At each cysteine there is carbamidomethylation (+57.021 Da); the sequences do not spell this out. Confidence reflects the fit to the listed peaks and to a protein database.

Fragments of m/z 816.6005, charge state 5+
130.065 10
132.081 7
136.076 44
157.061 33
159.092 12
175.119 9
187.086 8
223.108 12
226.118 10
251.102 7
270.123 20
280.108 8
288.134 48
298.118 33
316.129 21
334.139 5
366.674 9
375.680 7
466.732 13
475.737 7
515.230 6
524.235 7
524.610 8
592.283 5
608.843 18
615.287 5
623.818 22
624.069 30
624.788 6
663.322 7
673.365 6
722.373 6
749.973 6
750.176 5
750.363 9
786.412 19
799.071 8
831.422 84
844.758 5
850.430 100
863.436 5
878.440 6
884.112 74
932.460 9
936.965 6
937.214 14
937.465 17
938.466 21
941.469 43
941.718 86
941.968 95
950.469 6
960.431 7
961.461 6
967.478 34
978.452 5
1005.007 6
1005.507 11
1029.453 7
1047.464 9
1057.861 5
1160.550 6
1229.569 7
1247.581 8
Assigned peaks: 175.119 y1; 608.843 y10^2+; 673.365 y11^2+; 786.412 y13^2+; 524.610 y13^3+; 1005.007 y17^2+; 722.373 y18^3+; 799.071 y20^3+; 831.422 y21^3+; 850.430 y22^3+; 884.112 y23^3+; 938.466 y24^3+; 967.478 y25^3+; 1057.861 y28^3+; 316.129 b2; 298.118 b2-H2O; 960.431 b8-H2O; 1047.464 b9-H2O; 524.235 b9-H2O^2+; 1160.550 b10-H2O; 624.788 b11-NH3^2+; 288.134 a2; 223.108 int(SY-CO); 226.118 int(PQ); 251.102 int(SY); 592.283 int(PQTHQ); 663.322 int(PQTHQA); 136.076 imm(Y); 159.092 imm(W); 1005.507 y17^2+ isotope
Matches: {"EWPQTHQASISYTGPTERPPNEPEETPVQRPSLYR at M+1": "fairly confident, 90%"}
Modified residues: none | Elemental formula: C179H269N51O59 | From protein: Acylglycerol kinase, mitochondrial (AGK, Q53H12) | Organism: Homo sapiens | Observed mass: 4077.966 Da (M+1 peak)

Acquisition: Species: Homo sapiens. Conditions of this sample: material: bladder tissue; method: LC-MS/MS, Q Exactive HF. Digestion enzyme: trypsin. These are HCD spectra.